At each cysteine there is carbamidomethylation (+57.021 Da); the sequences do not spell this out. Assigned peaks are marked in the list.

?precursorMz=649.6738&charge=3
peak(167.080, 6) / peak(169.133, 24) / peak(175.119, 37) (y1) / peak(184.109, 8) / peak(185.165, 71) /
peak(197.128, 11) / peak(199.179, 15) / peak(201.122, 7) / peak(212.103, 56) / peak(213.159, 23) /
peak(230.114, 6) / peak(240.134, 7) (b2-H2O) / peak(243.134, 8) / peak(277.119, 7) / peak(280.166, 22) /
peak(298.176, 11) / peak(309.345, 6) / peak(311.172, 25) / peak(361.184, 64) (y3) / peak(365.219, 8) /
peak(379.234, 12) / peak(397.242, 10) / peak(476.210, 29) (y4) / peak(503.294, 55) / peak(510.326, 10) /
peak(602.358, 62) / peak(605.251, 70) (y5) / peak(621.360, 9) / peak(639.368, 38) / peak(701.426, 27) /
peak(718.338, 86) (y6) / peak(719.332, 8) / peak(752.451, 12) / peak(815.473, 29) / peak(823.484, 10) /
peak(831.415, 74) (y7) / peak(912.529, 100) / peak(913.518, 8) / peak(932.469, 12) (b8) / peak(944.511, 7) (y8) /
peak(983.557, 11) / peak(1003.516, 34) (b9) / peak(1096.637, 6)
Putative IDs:
- EKVLDAFEAILIEDGER 0.99
Monoisotopic mass: 1945.9997 Da; Mass error: -0.1 ppm; Matched intensity: 37%; Bond coverage: 8 of 16; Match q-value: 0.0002
Probable second peptide in the scan: LVPVTVIELAPNVVTQVR (3+), giving 213.159: b2 | 503.294: y4 | 510.326: b5 | 815.473: y7 | 912.529: y8

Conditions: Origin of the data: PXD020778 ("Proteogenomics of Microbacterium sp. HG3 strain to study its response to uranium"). The sample analysed here came from Microbacterium sp. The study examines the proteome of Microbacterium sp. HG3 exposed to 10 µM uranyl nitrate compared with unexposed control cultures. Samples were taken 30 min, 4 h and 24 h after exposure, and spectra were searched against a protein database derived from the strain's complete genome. Conditions of this sample: strain: HG3. The digesting enzyme was trypsin. Spectra from Q Exactive HF.